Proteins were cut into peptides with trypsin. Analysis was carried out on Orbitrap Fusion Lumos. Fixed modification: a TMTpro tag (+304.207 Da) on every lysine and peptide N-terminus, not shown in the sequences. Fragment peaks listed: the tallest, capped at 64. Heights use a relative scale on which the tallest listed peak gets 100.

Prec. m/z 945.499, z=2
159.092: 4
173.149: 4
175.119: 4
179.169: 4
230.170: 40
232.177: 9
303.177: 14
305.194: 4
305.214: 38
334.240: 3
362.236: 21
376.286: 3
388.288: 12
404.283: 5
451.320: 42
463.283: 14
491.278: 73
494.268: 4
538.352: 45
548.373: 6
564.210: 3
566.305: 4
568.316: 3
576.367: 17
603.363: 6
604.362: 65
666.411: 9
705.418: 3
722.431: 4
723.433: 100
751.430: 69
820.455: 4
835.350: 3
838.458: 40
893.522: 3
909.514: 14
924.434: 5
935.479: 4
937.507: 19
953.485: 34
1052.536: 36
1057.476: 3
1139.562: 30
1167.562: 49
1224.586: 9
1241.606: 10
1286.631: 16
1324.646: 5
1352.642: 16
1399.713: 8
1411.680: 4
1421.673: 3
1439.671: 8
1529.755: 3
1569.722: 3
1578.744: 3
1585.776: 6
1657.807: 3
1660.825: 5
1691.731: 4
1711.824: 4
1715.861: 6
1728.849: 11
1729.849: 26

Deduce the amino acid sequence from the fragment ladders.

At charge 2+, a precursor m/z of 945.499 gives a neutral mass of 1888.983 Da.

y ions: C-terminus first, starting mass water plus a proton (19.018):
y1 451.320: +432.302 = K(+304.21)
y2 538.352: +87.032 = S
y3 666.411: +128.059 = Q
y4 723.433: +57.022 = G
y5 838.458: +115.025 = D
y6 953.485: +115.027 = D
y7 1139.562: +186.077 = W
y8 1286.631: +147.069 = F
y9 1399.713: +113.082 = L/I
Beyond the last y ion, up to the whole peptide (MH+): 490.28 = a mass that would fit W, or A + D, or E + G, after taking off the terminal +304.21

b ladder (N-terminus first), start = proton (1.007):
b1 362.236: +361.229 = G with the terminal +304.21
b2 491.278: +129.042 = E
b3 604.362: +113.084 = L/I
b4 751.430: +147.068 = F
b5 937.507: +186.077 = W
b6 1052.536: +115.029 = D
b7 1167.562: +115.026 = D
b8 1224.586: +57.024 = G
b9 1352.642: +128.056 = Q
b10 1439.671: +87.029 = S
Between the last b ion and the whole peptide (MH+ - H2O): 432.31 = K(+304.21)

GELFWDDGQSK, calculated mass 1888.982 Da, is the peptide that was matched. The masses do not tell L from I, so that choice is not read from the ladders.

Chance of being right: 99%
What each peak is: [(159.092, "immonium W"), (305.214, "intact tag"), (334.240, "a1"), (362.236, "b1"), (451.320, "y1"), (463.283, "a2"), (491.278, "b2"), (538.352, "y2"), (564.210, "int(FWDD)"), (576.367, "a3"), (604.362, "b3"), (666.411, "y3"), (705.418, "y4-H2O"), (723.433, "y4"), (751.430, "b4"), (820.455, "y5-H2O"), (838.458, "y5"), (909.514, "a5"), (935.479, "y6-H2O"), (937.507, "b5"), (953.485, "y6"), (1052.536, "b6"), (1139.562, "y7"), (1167.562, "b7"), (1224.586, "b8"), (1286.631, "y8"), (1324.646, "a9"), (1352.642, "b9"), (1399.713, "y9"), (1411.680, "a10"), (1421.673, "b10-H2O"), (1439.671, "b10")]